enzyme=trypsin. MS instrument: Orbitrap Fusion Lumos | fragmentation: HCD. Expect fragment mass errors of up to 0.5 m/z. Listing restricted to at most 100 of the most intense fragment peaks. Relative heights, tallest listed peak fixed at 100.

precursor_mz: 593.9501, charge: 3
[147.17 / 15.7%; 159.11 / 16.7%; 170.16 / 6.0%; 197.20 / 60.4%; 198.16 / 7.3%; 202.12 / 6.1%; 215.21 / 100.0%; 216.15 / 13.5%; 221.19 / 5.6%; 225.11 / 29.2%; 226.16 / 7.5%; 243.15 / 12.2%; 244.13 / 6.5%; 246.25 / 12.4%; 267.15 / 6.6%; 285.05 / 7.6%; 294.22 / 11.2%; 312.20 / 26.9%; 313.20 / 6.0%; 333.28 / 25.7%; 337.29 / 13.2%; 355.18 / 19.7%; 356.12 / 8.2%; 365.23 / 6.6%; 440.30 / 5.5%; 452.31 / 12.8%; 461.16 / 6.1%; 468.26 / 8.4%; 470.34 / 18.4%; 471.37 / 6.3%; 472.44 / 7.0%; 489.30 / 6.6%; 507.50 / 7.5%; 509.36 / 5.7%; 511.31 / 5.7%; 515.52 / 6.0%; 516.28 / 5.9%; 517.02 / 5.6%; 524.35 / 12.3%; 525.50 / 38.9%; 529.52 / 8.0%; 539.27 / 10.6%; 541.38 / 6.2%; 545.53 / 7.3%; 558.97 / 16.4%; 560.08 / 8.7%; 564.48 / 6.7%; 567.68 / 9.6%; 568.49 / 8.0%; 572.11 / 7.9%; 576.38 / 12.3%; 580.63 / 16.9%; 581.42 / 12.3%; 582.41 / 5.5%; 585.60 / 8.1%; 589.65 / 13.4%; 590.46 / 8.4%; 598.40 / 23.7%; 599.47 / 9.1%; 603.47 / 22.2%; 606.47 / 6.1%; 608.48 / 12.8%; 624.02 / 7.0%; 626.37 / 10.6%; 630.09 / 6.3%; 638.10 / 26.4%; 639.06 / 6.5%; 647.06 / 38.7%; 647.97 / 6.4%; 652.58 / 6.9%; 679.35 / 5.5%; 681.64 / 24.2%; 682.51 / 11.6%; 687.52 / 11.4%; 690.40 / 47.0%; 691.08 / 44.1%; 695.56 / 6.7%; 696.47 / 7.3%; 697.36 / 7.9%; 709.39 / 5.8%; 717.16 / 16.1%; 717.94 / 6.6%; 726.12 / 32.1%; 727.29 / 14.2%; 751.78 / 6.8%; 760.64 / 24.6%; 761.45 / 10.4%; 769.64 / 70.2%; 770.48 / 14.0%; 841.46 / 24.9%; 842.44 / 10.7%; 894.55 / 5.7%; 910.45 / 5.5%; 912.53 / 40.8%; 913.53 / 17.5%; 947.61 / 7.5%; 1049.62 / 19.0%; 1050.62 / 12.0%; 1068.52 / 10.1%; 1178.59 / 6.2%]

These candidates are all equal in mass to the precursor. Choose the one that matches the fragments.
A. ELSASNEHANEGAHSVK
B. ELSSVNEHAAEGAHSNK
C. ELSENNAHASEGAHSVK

The peptide is ELSASNEHANEGAHSVK (A).

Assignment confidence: confident
Matched peaks: 147.17 y1 +K; 246.25 y2 +V; 333.28 y3 +S; 470.34 y4 +H; 541.38 y5 +A; 598.40 y6 +G; 841.46 y8 +NE; 912.53 y9 +A; 1049.62 y10 +H; 525.50 y10^2; 1178.59 y11 +E; 647.06 y12^2 +N; 690.40 y13^2 +S; 726.12 y14^2 +A; 769.64 y15^2 +S; 243.15 b2 +EL; 452.31 y4-18; 524.35 y5-17; 709.39 y7-18; 894.55 y9-18; 225.11 b2-18; 312.20 b3-18; 215.21 a2; 471.37 y4 isotope; 599.47 y6 isotope; 842.44 y8 isotope; 913.53 y9 isotope; 1050.62 y10 isotope